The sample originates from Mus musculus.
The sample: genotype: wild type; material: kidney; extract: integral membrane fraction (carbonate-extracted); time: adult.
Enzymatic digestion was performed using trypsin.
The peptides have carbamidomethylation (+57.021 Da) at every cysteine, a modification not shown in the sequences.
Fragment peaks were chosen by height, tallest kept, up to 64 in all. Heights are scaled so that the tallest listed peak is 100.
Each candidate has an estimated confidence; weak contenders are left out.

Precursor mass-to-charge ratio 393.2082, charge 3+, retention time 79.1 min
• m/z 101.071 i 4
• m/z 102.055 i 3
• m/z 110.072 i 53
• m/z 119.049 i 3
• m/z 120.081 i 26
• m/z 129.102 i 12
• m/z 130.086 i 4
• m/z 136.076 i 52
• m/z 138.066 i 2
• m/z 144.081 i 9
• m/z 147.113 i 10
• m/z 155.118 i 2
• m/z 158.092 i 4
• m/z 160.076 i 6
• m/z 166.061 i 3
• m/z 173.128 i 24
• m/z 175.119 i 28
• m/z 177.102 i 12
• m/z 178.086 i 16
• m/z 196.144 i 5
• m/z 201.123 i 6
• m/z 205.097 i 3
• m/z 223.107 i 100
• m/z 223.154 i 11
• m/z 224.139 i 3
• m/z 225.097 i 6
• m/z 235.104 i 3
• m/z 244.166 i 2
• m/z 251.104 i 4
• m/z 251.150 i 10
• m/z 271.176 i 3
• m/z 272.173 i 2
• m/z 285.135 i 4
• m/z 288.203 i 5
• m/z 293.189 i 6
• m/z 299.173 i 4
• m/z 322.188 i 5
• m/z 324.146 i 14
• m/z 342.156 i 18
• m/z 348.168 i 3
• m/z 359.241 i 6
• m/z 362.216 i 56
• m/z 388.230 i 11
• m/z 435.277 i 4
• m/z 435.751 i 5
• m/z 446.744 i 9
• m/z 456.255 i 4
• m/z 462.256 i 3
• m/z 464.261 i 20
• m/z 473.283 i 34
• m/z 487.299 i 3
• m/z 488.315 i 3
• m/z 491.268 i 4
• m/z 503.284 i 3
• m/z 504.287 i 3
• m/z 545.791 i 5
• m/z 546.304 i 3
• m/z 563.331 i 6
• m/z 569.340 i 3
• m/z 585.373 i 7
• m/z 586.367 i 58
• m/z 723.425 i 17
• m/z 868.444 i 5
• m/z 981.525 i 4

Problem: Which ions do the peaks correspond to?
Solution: {"immonium H": 110.072, "immonium F": 120.081, "immonium Y": 136.076, "y1-NH3": 158.092, "y1": 175.119, "int(GF-CO)": 177.102, "int(GF)": 205.097, "a2": 223.107, "int(HL-CO)": 223.154, "b2": 251.104, "int(HL)": 251.150, "y2-NH3": 271.176, "int(FH)": 285.135, "y2": 288.203, "int(LNA)": 299.173, "int(GFH)": 342.156, "y3": 359.241, "y6++": 362.216, "y7++": 435.751, "y4-NH3": 456.255, "y8++": 464.261, "y4": 473.283, "y9++": 545.791, "y5-NH3": 569.340, "y5": 586.367, "y6": 723.425}

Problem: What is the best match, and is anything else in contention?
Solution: SYGFHLNAIR
Conf.: 99%
Alternative assignments: none in contention

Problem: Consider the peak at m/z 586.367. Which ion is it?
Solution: Assignment for m/z 586.367: y5, i.e. the last 5 residues (LNAIR), charge 1+.

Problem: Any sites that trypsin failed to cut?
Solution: Missed sites: 0.

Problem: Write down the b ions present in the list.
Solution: b2.

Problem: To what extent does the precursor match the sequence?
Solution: theoretical_mz=393.2086; error=-1.0 ppm.